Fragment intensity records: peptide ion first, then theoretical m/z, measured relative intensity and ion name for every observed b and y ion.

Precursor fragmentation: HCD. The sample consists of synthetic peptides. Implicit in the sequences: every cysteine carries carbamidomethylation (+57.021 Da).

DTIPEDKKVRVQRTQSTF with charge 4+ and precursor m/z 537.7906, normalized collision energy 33
166.086|40 "y1"
217.082|80 "b2"
493.291|30 "y12+++"
531.634|20 "y13+++"
574.648|20 "y14+++"
606.999|1000 "y15+++"
611.339|20 "y10++"
644.694|150 "y16+++"
675.386|30 "y11++"
739.434|30 "y12++"
796.947|70 "y13++"
861.468|60 "y14++"
909.995|40 "y15++"

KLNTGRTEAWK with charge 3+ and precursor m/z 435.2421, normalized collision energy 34
147.113|726 "y1"
333.192|275 "y2"
404.229|98 "y3"
424.225|78 "y7++"
450.749|137 "b8++"
474.749|137 "y8++"
486.267|118 "b9++"
531.770|687 "y9++"
579.307|98 "b10++"
588.312|1000 "y10++"
634.320|59 "y5"
847.442|137 "y7"
900.490|137 "b8"
948.490|196 "y8"
971.527|157 "b9"
1062.533|157 "y9"

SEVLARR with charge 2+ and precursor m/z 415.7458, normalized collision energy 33
175.119|1000 "y1"
217.082|850 "b2"
258.174|70 "y4++"
307.708|530 "y5++"
316.150|220 "b3"
331.220|30 "y2"
372.230|130 "y6++"
402.257|130 "y3"
515.341|230 "y4"
614.410|140 "y5"
656.373|110 "b6"

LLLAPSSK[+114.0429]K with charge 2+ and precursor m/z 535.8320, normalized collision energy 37
147.113|20 "y1"
227.175|1000 "b2"
330.687|300 "y5++"
340.259|200 "b3"
366.206|20 "y6++"
389.251|180 "y2"
411.297|20 "b4"
476.283|200 "y3"
563.315|200 "y4"
660.367|960 "y5"
731.405|290 "y6"
844.489|180 "y7"
957.573|20 "y8"

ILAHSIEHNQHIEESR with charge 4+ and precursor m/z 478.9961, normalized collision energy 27
175.119|32 "y1"
227.175|117 "b2"
262.151|74 "y2"
317.164|43 "y5++"
383.851|11 "y9+++"
385.693|32 "y6++"
391.194|43 "y3"
426.866|21 "y10+++"
464.560|21 "y11+++"
493.571|53 "y12+++"
506.744|53 "y8++"
508.270|21 "b9++"
520.236|128 "y4"
539.257|394 "y13+++"
562.936|1000 "y14+++"
572.299|21 "b10++"
575.273|85 "y9++"
600.631|649 "y15+++"
633.320|64 "y5"
639.795|64 "y10++"
640.828|85 "b11++"
696.337|53 "y11++"
739.853|277 "y12++"
770.379|43 "y6"
808.382|43 "y13++"

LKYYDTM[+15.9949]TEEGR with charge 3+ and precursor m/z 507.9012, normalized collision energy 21
232.140|120 "y2"
242.186|300 "b2"
245.616|10 "y4++"
296.140|150 "y5++"
342.174|10 "b5++"
361.183|350 "y3"
369.658|200 "y6++"
392.697|50 "b6++"
405.250|60 "b3"
420.182|210 "y7++"
466.215|220 "b7++"
477.695|90 "y8++"
490.226|460 "y4"
516.739|80 "b8++"
559.227|60 "y9++"
568.313|90 "b4"
581.260|50 "b9++"
591.273|1000 "y5"
640.759|280 "y10++"
645.782|20 "b10++"
683.340|210 "b5"
704.806|140 "y11++"
738.309|80 "y6"
784.388|160 "b6"
839.356|20 "y7"
931.423|90 "b7"
954.383|50 "y8"
1032.471|20 "b8"

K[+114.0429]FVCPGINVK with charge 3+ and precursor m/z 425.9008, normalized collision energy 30
147.113|90 "y1"
245.145|30 "b3++"
246.181|50 "y2"
314.195|320 "y6++"
360.224|160 "y3"
390.214|350 "b2"
394.210|60 "y7++"
473.308|120 "y4"
489.282|720 "b3"
530.330|280 "y5"
627.382|1000 "y6"
649.313|110 "b4"
787.413|100 "y7"
803.387|10 "b6"

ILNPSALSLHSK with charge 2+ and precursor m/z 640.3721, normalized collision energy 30
147.113|70 "y1"
227.175|500 "b2"
234.145|60 "y2"
341.218|250 "b3"
371.204|100 "y3"
421.740|20 "y8++"
470.267|520 "y9++"
484.288|30 "y4"
527.288|330 "y10++"
571.320|140 "y5"
583.830|30 "y11++"
684.404|80 "y6"
755.441|150 "y7"
842.473|170 "y8"
939.526|1000 "y9"
1053.569|450 "y10"
1166.653|60 "y11"

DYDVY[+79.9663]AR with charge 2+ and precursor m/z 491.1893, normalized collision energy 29
175.119|140 "y1"
246.156|60 "y2"
279.098|140 "b2"
394.124|140 "b3"
489.186|300 "y3"
588.254|360 "y4"
703.281|1000 "y5"